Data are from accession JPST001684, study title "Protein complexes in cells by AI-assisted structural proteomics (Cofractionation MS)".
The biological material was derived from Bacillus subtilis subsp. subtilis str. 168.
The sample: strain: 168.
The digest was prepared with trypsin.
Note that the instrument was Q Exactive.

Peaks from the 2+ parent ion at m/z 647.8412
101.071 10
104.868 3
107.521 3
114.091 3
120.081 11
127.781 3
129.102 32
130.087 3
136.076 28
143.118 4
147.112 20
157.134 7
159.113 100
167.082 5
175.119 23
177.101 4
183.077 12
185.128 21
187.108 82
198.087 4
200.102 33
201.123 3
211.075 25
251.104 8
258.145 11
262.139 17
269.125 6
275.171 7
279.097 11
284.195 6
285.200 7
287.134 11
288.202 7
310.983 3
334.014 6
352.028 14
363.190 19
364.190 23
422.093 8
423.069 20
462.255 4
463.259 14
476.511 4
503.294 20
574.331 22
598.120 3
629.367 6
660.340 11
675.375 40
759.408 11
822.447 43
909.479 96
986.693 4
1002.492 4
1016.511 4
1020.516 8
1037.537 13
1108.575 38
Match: SVAQSFTASQLR - very high
Modified residues: none
Formula: C55H91N17O19
Calculated monoisotopic mass: 1293.6677 Da
Share of listed intensity explained: 60%
Bond coverage: 9 of 11
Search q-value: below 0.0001
From protein: ATP-dependent helicase/deoxyribonuclease subunit B (addB, P23477)
Location: 720-731
Organism: Bacillus subtilis
Peaks accounted for: 101.07 imm(Q) | 120.08 imm(F) | 159.11 a2 | 175.12 y1 | 187.11 b2 | 200.10 internal AQ | 258.15 b3 | 269.13 internal AQS-H2O | 287.13 internal AQS | 288.20 y2 | 503.29 y4 | 574.33 y5 | 675.38 y6 | 822.45 y7 | 909.48 y8 | 1020.52 y9-NH3 | 1037.54 y9 | 1108.58 y10